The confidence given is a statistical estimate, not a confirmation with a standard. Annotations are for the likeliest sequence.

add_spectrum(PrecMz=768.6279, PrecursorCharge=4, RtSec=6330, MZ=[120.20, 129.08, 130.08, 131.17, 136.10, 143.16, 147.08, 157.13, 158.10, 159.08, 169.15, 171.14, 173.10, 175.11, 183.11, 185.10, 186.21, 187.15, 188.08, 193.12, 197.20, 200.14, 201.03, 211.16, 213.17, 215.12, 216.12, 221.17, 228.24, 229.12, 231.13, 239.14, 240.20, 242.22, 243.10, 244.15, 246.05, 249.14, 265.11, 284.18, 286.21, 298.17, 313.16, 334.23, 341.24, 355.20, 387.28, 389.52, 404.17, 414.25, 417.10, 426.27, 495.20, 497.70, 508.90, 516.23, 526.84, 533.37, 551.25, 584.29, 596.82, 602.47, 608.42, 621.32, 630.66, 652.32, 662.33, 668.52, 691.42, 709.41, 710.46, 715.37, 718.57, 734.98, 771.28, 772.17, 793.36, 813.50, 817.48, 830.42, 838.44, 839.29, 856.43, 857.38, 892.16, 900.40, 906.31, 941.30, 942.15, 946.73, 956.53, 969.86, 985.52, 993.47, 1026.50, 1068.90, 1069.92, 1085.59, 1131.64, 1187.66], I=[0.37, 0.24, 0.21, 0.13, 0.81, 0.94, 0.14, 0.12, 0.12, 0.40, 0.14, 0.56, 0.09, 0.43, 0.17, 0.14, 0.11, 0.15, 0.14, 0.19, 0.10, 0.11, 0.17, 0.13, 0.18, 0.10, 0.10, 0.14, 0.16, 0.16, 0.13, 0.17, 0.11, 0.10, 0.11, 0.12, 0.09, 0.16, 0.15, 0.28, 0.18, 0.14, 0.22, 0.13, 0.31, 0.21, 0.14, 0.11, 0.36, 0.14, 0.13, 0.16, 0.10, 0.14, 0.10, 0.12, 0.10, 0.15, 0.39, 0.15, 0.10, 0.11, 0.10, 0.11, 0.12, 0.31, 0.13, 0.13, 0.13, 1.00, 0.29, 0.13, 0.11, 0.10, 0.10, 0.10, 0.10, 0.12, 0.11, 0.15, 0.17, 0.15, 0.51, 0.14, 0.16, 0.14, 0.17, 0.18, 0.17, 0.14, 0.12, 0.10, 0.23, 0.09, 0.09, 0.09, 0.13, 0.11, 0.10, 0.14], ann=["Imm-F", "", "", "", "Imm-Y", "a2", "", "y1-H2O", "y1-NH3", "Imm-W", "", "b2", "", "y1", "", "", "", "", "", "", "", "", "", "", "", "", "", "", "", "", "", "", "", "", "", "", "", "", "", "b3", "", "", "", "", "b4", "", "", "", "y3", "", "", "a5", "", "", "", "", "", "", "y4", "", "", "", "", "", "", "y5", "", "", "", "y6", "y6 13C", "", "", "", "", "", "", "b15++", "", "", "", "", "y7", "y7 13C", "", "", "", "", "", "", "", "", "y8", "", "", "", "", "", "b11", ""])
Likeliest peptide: AVLGLGTGWFELEHDQLGYEFGTFTQR
Match probability: 0.90
Other possibilities: none
Mods: none
Error: +0.0 ppm
Intensity explained: 43%
Bonds covered: 12 of 26
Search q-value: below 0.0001
Neutral mass: 3070.482 Da
Order not shown by the fragments: A1-V2, L5-E11, L12-D15, Q16-Y19, T25-Q26

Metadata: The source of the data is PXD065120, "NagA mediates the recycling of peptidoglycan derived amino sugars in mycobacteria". Sampled organism(s): Mycolicibacterium smegmatis. Cells grown in 7H9 to OD600 0.8, lysed by lysozyme, bead-beating and sonication; proteins run briefly on SDS-PAGE, in-gel trypsin digestion; nanoLC on Orbitrap Fusion, HCD, label-free. Experimental condition: material: whole cells; medium: Middlebrook 7H9; time: mid-exponential phase (OD600 0.8); genotype: wild type. The protease here was trypsin. Instrument used: Orbitrap Fusion. Expect fragment mass errors of up to 0.5 m/z.